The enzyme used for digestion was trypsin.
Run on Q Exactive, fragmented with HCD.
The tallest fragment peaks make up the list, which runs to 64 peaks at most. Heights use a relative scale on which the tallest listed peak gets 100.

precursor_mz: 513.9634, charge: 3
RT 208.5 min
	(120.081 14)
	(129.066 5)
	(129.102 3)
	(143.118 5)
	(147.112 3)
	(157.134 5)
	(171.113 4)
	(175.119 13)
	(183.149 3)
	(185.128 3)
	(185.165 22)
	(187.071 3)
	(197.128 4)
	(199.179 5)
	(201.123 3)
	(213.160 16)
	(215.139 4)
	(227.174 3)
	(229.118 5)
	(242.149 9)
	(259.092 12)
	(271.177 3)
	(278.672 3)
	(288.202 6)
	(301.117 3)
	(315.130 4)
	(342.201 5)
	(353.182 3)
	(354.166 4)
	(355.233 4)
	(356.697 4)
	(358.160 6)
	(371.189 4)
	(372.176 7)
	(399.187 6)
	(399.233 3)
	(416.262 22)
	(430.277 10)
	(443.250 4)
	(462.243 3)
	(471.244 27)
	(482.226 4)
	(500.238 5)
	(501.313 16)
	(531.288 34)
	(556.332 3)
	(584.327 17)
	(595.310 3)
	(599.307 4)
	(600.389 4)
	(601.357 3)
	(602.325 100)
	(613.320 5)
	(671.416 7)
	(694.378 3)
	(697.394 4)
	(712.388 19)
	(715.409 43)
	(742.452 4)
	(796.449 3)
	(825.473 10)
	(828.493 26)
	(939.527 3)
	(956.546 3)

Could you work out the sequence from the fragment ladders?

The precursor at m/z 513.9634 with charge 3+ has a neutral mass of 1538.868 Da.

Beginning at water plus a proton (19.018), read the y ions from the C-terminus:
y1 175.119: +156.101 = R
y2 288.202: +113.083 = L/I
y3 416.262: +128.060 = Q
y4 531.288: +115.026 = D
y5 602.325: +71.037 = A
y6 715.409: +113.084 = L/I
y7 828.493: +113.084 = L/I
y8 956.546: +128.053 = Q
How far from the last y ion to MH+? 583.33 = a stretch of undetermined residues

b series, reading in from the N-terminus, initial value a proton (1.007):
b2 213.160: +212.153 = tentatively L/I + V, order unknown
b3 342.201: +129.041 = E
b4 471.244: +129.043 = E
b5 584.327: +113.083 = L/I
b6 712.388: +128.061 = Q
b7 825.473: +113.085 = L/I

Reading, N- to C-terminus: [gap 212.153]EELQLLADQLR (unresolved stretches are given as masses). Read L as L or I.

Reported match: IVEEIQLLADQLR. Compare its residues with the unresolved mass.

212.153 = IV (calculated 212.152)
The whole peptide comes to 1538.867 Da, against 1538.868 measured.

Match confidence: confident
Peaks accounted for: 602.325 (y(5)); 715.409 (y(6)); 531.288 (y(4)); 471.244 (b(4)); 828.493 (y(7)); 185.165 (a(2)); 416.262 (y(3)); 712.388 (b(6)); 584.327 (b(5)); 213.160 (b(2)); 175.119 (y(1)); 259.092 (int(EE)); 825.473 (b(7)); 242.149 (int(IQ)); 372.176 (int(EEI)); 358.160 (int(VEE)); 288.202 (y(2)); 342.201 (b(3)); 229.118 (int(VE)); 500.238 (int(EEIQ)); 199.179 (int(LL-CO)); 157.134 (int(LA-CO)); 697.394 (y(6)-H2O); 371.189 (int(EIQ)); 355.233 (int(IQL)); 354.166 (int(EEI-H2O)); 443.250 (a(4)); 315.130 (int(ADQ)); 939.527 (y(8)-NH3); 185.128 (int(LA)); 353.182 (int(EIQ-H2O)); 694.378 (b(6)-H2O); 227.174 (int(LL)); 956.546 (y(8)); 201.123 (int(VE-CO)); 271.177 (y(2)-NH3); 399.233 (y(3)-NH3); 556.332 (a(5)); 187.071 (int(AD))